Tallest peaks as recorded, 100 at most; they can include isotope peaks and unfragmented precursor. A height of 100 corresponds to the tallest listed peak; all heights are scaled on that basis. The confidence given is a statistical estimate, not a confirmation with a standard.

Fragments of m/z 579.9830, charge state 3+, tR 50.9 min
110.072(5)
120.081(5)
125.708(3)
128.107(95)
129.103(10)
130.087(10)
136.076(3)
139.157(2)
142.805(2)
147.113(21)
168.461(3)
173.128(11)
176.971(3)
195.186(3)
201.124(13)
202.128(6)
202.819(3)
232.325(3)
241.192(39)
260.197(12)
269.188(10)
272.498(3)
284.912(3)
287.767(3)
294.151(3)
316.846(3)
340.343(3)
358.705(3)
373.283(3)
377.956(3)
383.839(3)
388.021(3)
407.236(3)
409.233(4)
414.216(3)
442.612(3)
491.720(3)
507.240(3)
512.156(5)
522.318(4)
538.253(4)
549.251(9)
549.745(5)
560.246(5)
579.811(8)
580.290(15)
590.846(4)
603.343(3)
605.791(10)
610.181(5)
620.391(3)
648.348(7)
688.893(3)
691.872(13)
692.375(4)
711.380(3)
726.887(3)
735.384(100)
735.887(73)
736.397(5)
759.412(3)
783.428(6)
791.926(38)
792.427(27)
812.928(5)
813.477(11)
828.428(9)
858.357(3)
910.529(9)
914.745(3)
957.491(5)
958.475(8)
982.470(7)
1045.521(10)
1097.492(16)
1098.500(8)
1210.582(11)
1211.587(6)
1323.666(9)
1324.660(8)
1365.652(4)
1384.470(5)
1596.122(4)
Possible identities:
- (ac)-LLSSDRNPPIDDLIK (very high)
Modified residues: acetylation on the N-terminus
Elemental formula: C76H128N20O26
Mass error: -2.1 ppm
Cleavages seen: 11 of 14
Order not shown by the fragments: R6-N7, P9-I10
Peaks accounted for: a1 (128.107); y1-18 (129.103); y1-17 (130.087); y1 (147.113); internal-LS-28 (173.128); internal-LS (201.124); a2 (241.192); y2 (260.197); b2 (269.188); y3 (373.283); y7^2 (407.236); internal-PPIDD (538.253); y10^2 (590.846); y5 (603.343); y11^2 (648.348); y12^2 (691.872); y12^2 13C (692.375); y13-17^2 (726.887); y13^2 (735.384); y13^2 13C (735.887); y14-17^2 (783.428); y14^2 (791.926); y14^2 13C (792.427); y7 (813.477); b7 (828.428); y8 (910.529); b12 (1365.652)

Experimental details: Origin (species): Homo sapiens. For digestion, trypsin was used. MS2 fragmentation method: HCD.